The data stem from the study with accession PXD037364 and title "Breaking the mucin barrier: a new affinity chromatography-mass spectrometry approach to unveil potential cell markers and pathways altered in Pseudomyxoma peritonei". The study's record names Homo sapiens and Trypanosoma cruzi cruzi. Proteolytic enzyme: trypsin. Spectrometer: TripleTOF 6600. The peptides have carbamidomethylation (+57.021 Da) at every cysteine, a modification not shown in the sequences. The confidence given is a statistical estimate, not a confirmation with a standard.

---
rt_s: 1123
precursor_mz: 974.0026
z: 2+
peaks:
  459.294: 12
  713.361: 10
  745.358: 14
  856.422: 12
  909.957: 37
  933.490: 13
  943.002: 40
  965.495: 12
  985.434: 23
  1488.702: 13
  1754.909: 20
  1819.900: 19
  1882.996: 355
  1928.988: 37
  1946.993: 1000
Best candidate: ARQLEEELRTM(ox)DQALK
Match probability: 60%
What each peak is:
y4: 459.294
b7: 856.422
precursor-NH3++: 965.495
b12: 1488.702
precursor: 1946.993